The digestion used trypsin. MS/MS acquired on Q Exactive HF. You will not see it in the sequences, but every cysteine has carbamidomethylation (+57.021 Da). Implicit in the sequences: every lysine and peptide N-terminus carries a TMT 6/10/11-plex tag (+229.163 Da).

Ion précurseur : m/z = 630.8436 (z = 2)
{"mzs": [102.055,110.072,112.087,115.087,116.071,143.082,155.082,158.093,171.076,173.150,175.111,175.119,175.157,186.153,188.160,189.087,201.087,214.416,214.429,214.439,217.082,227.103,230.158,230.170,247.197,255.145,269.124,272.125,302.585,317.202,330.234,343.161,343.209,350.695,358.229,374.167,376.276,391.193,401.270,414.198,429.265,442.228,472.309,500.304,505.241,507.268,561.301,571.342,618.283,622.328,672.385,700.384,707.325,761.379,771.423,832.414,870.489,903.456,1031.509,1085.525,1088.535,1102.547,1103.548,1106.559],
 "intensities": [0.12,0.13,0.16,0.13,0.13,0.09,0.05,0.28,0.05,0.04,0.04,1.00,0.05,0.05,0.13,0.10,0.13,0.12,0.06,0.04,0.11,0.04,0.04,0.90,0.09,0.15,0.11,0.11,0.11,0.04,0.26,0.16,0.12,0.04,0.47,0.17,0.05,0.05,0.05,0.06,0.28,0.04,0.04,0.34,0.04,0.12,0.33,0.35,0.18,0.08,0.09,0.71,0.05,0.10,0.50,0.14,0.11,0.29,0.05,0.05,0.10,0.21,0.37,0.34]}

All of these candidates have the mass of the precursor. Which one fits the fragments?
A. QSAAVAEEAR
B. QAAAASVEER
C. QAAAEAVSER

C; QAAAEAVSER. Matched b and y ions: 3 for A, 8 for B and 13 for C.

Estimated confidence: very strong
Matched peaks:
| m/z | ion |
|---|---|
| 175.119 | y_1 +R |
| 391.193 | y_3 +SE |
| 561.301 | y_5 +AV |
| 761.379 | y_7 +AE |
| 832.414 | y_8 +A |
| 903.456 | y_9 +A |
| 358.229 | b_1 +Q |
| 429.265 | b_2 +A |
| 500.304 | b_3 +A |
| 571.342 | b_4 +A |
| 700.384 | b_5 +E |
| 771.423 | b_6 +A |
| 870.489 | b_7 +V |
| 158.093 | y_1-NH3 |
| 374.167 | y_3-NH3 |
| 330.234 | a_1 |
| 401.270 | a_2 |
| 472.309 | a_3 |
| 672.385 | a_5 |
| 622.328 | parent-NH3^2+ |
| 115.087 | int AA-CO |
| 143.082 | int AA |
| 189.087 | int SE-CO |
| 201.087 | int AE |
| 217.082 | int SE |
| 272.125 | int AAE |
| 343.161 | int AAAE |
| 102.055 | E immonium |
| 112.087 | R-NH3 immonium |
| 230.170 | intact tag |